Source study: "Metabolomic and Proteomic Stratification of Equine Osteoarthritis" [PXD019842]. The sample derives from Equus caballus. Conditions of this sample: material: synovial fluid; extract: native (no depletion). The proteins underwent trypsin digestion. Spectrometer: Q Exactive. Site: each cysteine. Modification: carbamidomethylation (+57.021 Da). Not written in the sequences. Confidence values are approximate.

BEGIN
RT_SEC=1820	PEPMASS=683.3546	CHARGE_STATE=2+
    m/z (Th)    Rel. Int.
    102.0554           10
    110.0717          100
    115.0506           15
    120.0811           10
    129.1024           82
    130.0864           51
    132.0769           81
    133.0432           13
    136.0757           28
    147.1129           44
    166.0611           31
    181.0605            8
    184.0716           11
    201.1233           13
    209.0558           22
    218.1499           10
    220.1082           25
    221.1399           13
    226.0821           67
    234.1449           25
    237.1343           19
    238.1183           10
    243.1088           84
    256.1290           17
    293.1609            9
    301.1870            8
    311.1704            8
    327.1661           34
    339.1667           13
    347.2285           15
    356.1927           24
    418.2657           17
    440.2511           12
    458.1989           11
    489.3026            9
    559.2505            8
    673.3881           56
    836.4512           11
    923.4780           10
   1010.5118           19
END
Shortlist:
- NQLSSYPSAALSK: confident
Modified residues: none; Calculated monoisotopic mass: 1364.6936 Da; Error: +0.8 ppm
Marked peaks: y1 = 147.11, y2 = 234.14, y3 = 347.23, y4 = 418.27, y5 = 489.30, y7 = 673.39, y8 = 836.45, y9 = 923.48, y10 = 1010.51, b2 = 243.11, b3 = 356.19, y1-H2O = 129.10, y1-NH3 = 130.09, b2-NH3 = 226.08, b3-NH3 = 339.17, int(LS) = 201.12, int(PSA-H2O) = 238.12, int(PSA) = 256.13, int(PSAA) = 327.17, int(PSAAL) = 440.25, imm(Y) = 136.08